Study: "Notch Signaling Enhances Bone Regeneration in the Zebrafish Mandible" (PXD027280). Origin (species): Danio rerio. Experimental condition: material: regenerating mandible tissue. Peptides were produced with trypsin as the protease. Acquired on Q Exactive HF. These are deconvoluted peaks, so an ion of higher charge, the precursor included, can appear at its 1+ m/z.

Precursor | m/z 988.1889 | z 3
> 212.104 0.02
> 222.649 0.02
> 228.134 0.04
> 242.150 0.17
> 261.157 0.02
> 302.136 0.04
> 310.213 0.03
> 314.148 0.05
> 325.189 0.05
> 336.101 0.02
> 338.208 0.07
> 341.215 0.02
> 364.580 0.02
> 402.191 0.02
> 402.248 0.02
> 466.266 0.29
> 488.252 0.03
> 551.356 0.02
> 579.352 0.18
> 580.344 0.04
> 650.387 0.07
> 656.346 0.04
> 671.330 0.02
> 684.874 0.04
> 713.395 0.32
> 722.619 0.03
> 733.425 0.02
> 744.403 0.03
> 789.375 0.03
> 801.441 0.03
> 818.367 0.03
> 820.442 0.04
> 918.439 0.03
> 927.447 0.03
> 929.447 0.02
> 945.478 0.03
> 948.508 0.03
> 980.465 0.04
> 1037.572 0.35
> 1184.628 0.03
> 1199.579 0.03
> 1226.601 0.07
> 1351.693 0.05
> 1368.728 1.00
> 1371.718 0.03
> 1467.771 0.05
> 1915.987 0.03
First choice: [Gln->pyro-Glu]-QLIQIATSSDDVLQVPSFPNLPNIQNK
Confidence: 90%
PTMs: cyclisation to pyroglutamate on the N-terminus
Precursor error: +0.0 ppm
Explained intensity: 76%
From protein: Uncharacterized protein col6a3 isoform X1 (col6a3, A0AC58GGD6)
Residues: 12155-12181
Species: Danio rerio
Neutral mass: 2961.545 Da
Order not fixed by the main ion series: Q1-I3, T7-V15, P16-S17, P19-L21, P22-Q25, N26-K27
Fragment matches:
> 212.104 0.02 [internal PN]
> 222.649 0.02 [?]
> 228.134 0.04 [internal QV]
> 242.150 0.17 [internal IQ]
> 261.157 0.02 [y2]
> 302.136 0.04 [?]
> 310.213 0.03 [a3]
> 314.148 0.05 [?]
> 325.189 0.05 [internal QVP]
> 336.101 0.02 [?]
> 338.208 0.07 [b3]
> 341.215 0.02 [?]
> 364.580 0.02 [?]
> 402.191 0.02 [?]
> 402.248 0.02 [?]
> 466.266 0.29 [b4]
> 488.252 0.03 [?]
> 551.356 0.02 [a5]
> 579.352 0.18 [b5]
> 580.344 0.04 [?]
> 650.387 0.07 [b6]
> 656.346 0.04 [internal PSFPNL]
> 671.330 0.02 [?]
> 684.874 0.04 [y12^2]
> 713.395 0.32 [y6]
> 722.619 0.03 [?]
> 733.425 0.02 [b7-18]
> 744.403 0.03 [?]
> 789.375 0.03 [?]
> 801.441 0.03 [?]
> 818.367 0.03 [?]
> 820.442 0.04 [?]
> 918.439 0.03 [?]
> 927.447 0.03 [?]
> 929.447 0.02 [?]
> 945.478 0.03 [?]
> 948.508 0.03 [?]
> 980.465 0.04 [?]
> 1037.572 0.35 [y9]
> 1184.628 0.03 [y10]
> 1199.579 0.03 [?]
> 1226.601 0.07 [?]
> 1351.693 0.05 [y12-17]
> 1368.728 1.00 [y12]
> 1371.718 0.03 [?]
> 1467.771 0.05 [?]
> 1915.987 0.03 [?]